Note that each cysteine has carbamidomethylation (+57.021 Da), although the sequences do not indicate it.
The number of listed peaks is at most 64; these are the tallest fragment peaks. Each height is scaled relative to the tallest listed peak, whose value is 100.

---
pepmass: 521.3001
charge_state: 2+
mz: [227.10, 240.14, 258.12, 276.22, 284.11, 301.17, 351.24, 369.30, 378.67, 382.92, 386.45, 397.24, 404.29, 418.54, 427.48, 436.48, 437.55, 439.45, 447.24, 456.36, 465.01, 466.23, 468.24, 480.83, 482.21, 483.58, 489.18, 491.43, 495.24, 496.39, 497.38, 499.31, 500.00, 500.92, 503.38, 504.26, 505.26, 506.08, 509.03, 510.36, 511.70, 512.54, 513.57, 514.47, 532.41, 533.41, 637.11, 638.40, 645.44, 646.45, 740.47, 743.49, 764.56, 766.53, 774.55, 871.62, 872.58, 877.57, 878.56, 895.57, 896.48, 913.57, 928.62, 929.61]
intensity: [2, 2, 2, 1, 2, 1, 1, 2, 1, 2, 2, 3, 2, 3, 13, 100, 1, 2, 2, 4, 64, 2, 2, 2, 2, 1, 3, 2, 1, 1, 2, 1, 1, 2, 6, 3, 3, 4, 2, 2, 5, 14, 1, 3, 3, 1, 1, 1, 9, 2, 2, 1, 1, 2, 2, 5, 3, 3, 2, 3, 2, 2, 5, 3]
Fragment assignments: 404.29 y3 +KEK; 532.41 y4 +Q; 645.44 y5 +I; 774.55 y6 +E; 871.62 y7 +P; 436.48 y7(2+); 928.62 y8 +G; 465.01 y8(2+); 397.24 b4; 510.36 b5 +I; 895.57 b8 +QKE; 514.47 y4-H2O; 427.48 y7-H2O(2+); 877.57 b8-H2O; 512.54 parent-H2O(2+); 533.41 y4 M+1; 646.45 y5 M+1; 872.58 y7 M+1; 896.48 b8 M+1; 929.61 y8 M+1
Assignment: IGPEIQKEK, 0.99
PTMs: none
Explained intensity: 73%
Species: Mus musculus
Neutral mass: 1040.586 Da
Residues whose order the peaks leave open: K7-E8

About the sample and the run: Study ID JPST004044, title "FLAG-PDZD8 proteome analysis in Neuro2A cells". The biological material was derived from Mus musculus. Sample conditions: strain: Neuro2A; material: cells; extract: FLAG immunoprecipitate. Proteins were proteolysed with trypsin. The instrument in this experiment was LTQ Orbitrap. Fragment m/z values are accurate only to about 0.5.